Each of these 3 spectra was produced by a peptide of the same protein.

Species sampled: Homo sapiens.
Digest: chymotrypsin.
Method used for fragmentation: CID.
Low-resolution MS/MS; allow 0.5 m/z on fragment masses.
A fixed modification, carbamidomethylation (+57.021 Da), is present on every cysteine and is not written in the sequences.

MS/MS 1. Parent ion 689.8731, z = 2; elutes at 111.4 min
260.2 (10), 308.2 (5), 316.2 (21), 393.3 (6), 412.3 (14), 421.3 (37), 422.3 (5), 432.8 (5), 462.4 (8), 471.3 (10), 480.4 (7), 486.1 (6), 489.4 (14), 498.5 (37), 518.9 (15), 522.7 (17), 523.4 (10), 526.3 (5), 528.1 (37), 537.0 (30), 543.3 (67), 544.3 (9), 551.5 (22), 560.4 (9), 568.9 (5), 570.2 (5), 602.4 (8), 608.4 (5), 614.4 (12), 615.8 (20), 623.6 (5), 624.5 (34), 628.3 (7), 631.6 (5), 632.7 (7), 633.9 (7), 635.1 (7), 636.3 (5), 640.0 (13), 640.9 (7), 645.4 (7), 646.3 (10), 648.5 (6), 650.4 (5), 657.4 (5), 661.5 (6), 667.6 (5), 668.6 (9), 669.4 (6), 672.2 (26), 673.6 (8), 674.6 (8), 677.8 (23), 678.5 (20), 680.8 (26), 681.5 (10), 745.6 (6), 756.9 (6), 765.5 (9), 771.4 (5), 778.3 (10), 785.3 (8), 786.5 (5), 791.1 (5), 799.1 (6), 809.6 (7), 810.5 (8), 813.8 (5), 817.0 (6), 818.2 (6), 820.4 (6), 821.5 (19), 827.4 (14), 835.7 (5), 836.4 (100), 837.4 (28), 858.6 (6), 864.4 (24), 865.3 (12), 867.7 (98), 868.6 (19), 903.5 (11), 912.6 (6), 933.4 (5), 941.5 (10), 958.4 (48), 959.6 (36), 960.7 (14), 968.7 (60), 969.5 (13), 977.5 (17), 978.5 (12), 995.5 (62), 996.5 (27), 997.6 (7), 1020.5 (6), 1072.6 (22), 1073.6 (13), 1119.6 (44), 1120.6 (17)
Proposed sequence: LPPLPCSAPSVQL (98%)
Assigned peaks:
260.2: y2
308.2: b3
393.3: a4
421.3: b4
422.3: b4 M+1
526.3: y5-NH3
543.3: y5
544.3: y5 M+1
614.4: y6
650.4: a6
678.5: b6
680.8: p-H2O^2+
765.5: b7
836.4: b8
837.4: b8 M+1
958.4: y9
959.6: y9 M+1
1020.5: b10
1119.6: b11
1120.6: b11 M+1

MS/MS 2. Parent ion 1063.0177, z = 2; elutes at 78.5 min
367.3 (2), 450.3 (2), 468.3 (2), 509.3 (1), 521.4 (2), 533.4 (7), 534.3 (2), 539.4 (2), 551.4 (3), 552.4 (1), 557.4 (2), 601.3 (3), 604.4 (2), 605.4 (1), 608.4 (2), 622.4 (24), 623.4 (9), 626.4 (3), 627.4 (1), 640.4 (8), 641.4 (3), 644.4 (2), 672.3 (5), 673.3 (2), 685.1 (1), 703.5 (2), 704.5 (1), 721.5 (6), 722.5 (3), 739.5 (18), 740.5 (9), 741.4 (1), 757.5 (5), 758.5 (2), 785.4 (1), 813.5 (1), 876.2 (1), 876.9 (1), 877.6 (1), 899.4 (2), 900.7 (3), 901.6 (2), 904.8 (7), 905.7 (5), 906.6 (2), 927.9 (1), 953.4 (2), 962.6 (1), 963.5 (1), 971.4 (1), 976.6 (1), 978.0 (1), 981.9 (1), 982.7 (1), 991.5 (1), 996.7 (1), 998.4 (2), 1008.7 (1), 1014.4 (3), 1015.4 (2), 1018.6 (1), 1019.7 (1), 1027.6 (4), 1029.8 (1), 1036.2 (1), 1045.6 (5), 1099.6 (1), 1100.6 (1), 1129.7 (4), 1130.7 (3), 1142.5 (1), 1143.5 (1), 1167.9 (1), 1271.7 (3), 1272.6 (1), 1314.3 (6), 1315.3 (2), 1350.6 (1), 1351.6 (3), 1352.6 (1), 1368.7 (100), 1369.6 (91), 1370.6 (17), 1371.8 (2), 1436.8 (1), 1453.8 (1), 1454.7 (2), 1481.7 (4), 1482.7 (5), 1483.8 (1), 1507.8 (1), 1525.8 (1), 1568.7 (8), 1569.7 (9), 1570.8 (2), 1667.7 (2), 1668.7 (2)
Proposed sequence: ALTTAVSIPEQDNIACTSPH (99%)
Assigned peaks:
539.4: b6-H2O
557.4: b6
601.3: y5
626.4: b7-H2O
627.4: b7-H2O M+1
672.3: y6
673.3: y6 M+1
739.5: b8-H2O
740.5: b8-H2O M+1
757.5: b8
758.5: b8 M+1
899.4: y8
1014.4: y9
1015.4: y9 M+1
1027.6: y19^2+
1271.7: y11
1272.6: y11 M+1
1351.6: y12-NH3
1352.6: y12-NH3 M+1
1368.7: y12
1369.6: y12 M+1
1481.7: y13
1568.7: y14
1569.7: y14 M+1

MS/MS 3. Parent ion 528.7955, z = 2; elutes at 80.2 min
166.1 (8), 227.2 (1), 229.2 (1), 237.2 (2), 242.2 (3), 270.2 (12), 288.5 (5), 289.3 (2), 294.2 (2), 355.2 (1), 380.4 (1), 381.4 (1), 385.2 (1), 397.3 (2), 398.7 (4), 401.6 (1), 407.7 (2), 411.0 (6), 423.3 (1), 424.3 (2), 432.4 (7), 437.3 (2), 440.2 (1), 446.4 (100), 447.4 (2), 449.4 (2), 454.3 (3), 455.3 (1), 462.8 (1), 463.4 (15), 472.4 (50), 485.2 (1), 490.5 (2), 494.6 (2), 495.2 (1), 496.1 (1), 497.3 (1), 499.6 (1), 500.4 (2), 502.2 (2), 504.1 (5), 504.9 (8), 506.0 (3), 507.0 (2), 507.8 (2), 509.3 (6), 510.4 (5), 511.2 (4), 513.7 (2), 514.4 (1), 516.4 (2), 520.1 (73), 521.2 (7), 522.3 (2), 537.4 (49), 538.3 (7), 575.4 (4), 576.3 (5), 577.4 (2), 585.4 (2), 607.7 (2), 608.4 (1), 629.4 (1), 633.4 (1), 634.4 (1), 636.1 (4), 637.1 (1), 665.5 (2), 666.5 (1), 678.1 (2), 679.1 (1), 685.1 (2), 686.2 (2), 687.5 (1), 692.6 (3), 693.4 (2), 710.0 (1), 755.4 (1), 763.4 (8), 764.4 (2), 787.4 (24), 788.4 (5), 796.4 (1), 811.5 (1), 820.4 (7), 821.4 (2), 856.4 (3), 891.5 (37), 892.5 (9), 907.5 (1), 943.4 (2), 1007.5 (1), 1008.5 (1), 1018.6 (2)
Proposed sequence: RLPGLPEGAF (99%)
Assigned peaks:
166.1: y1
237.2: y2
242.2: a2
270.2: b2
446.4: b9^2+
509.3: a5
537.4: b5
538.3: b5 M+1
763.4: b7
764.4: b7 M+1
787.4: y8
788.4: y8 M+1
820.4: b8
821.4: b8 M+1
891.5: b9
892.5: b9 M+1

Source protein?
Immunoglobulin superfamily containing leucine-rich repeat protein (ISLR, O14498).

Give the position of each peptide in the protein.
RLPGLPEGAF (61-70), ALTTAVSIPEQDNIACTSPH (195-214), LPPLPCSAPSVQL (224-236).

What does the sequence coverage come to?
The covered part amounts to 43 of 428 residues (10%).